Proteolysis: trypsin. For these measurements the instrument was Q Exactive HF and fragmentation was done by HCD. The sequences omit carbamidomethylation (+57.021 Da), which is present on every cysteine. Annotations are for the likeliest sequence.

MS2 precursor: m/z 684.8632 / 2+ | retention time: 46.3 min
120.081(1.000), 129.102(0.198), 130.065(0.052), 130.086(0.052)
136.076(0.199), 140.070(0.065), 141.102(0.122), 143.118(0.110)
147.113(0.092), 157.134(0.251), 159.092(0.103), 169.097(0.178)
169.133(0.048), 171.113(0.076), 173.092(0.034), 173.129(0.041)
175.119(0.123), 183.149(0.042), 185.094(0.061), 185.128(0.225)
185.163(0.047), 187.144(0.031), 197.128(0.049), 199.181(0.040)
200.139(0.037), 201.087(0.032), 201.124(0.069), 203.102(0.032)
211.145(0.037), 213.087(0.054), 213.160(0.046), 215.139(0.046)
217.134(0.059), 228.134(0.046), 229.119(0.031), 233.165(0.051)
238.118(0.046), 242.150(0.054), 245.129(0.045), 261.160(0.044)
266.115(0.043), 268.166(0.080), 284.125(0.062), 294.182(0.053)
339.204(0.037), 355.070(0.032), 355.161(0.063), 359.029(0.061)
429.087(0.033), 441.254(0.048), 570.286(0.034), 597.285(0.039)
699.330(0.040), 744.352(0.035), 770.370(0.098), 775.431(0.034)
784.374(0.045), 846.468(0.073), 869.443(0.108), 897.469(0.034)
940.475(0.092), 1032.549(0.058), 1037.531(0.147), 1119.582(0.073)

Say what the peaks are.
147.11 = y1; 294.18 = y2; 441.25 = y3; 570.29 = y4; 699.33 = y5; 770.37 = y6; 869.44 = y7; 940.48 = y8; 1037.53 = y9; 185.13 = b2; 129.10 = y1-H2O; 130.09 = y1-NH3; 157.13 = a2; 141.10 = PA-CO internal; 143.12 = AV-CO internal; 169.10 = PA internal; 171.11 = AV internal; 173.09 = AE-CO internal; 201.09 = AE internal; 217.13 = FP-CO internal; 233.17 = LF-CO internal; 242.15 = AVA internal; 245.13 = FP internal; 261.16 = LF internal; 268.17 = PAV internal; 339.20 = PAVA internal; 597.29 = PAVAEE internal; 120.08 = immonium F

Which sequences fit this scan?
{"ALFPAVAEEFFK": "99%"}

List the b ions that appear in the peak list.
b2.

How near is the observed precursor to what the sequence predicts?
The calculated value is m/z 684.8635, and the resulting error is -0.5 ppm.

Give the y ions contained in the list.
y1, y2, y3, y4, y5, y6, y7, y8 and y9.

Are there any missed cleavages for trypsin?
The peptide contains none.